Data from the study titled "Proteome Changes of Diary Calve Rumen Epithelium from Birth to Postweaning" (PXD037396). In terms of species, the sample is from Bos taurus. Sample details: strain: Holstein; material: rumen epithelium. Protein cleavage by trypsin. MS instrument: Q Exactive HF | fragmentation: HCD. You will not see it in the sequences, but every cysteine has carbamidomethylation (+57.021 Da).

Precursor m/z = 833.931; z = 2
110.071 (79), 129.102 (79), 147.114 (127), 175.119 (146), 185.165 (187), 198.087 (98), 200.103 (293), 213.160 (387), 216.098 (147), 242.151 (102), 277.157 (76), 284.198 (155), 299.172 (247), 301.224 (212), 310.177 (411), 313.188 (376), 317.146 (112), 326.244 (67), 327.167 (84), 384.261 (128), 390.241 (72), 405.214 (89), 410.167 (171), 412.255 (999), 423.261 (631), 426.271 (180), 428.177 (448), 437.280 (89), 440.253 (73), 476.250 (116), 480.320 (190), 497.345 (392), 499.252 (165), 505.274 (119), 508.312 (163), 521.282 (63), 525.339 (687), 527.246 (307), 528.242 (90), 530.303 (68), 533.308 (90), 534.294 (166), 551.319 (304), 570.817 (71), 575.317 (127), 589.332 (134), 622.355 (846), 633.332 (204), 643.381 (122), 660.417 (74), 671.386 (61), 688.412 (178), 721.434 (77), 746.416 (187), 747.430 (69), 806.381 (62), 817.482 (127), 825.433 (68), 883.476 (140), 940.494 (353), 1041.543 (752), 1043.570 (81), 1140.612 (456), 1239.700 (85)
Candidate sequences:
  [Gln->pyro-Glu]-QTSQVVTGHIQTQTR | 0.99
Modified residues: cyclisation to pyroglutamate on the N-terminus | Share of listed intensity explained: 28% | Backbone bonds with an ion: 9 of 14 | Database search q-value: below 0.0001 | Protein match: Cornulin (CRNN, A0A3Q1M0A1) | Residues: 535-549 | Organism: Bos taurus | Measured neutral mass: 1665.847 Da
Fragment assignments:
immonium H: 110.07
y1: 175.12
internal-TSQ: 317.15
b4-H2O: 410.17
b4: 428.18
a5: 499.25
y4: 505.27
y9²⁺: 521.28
b5: 527.25
y10²⁺: 570.82
y5: 633.33
y6: 746.42
y7: 883.48
y8: 940.49
y9: 1041.54
y10: 1140.61